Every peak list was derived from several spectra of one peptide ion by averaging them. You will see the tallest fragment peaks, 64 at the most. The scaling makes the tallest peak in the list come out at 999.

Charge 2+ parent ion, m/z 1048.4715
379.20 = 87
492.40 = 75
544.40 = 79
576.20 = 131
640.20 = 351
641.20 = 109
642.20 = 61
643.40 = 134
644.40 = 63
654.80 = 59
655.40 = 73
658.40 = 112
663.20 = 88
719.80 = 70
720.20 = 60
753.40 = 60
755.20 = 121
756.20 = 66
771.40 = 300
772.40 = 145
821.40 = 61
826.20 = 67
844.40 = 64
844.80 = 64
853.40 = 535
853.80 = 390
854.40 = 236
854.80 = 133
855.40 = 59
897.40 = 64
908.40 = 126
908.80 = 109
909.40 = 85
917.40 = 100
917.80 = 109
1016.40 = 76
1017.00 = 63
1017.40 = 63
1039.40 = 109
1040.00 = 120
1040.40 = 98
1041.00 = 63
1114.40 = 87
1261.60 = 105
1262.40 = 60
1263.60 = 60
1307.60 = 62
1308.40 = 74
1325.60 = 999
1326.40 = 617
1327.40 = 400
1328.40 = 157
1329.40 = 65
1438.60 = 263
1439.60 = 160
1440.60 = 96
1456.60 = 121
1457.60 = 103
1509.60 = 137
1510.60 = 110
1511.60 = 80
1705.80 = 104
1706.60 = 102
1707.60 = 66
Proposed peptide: YVQPVALPNGC[Carbamidomethyl]AADGTM[Oxidation]C[Carbamidomethyl]R - secure
Chemical formula: C86H138N26O29S3
Explained intensity: 55%
Annotation: 640.20 -> y5, 658.40 -> b6, 663.20 -> y12++, 719.80 -> y13++, 753.40 -> b7-H2O, 755.20 -> y6, 756.20 -> y6 13C, 771.40 -> b7, 772.40 -> b7 13C, 826.20 -> y7, 844.40 -> y16-H2O++, 853.40 -> y16++, 897.40 -> y8, 908.40 -> y17-H2O++, 917.80 -> y17++, 1114.40 -> y10, 1307.60 -> y12-H2O, 1308.40 -> y12-NH3, 1325.60 -> y12, 1326.40 -> y12 13C, 1438.60 -> y13, 1456.60 -> b14, 1457.60 -> b14 13C, 1509.60 -> y14, 1510.60 -> y14 13C, 1705.80 -> y16

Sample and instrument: Organism of origin: Danio rerio. Fragmentation = CID. Fragment masses are of low resolution, good to about 0.5 m/z.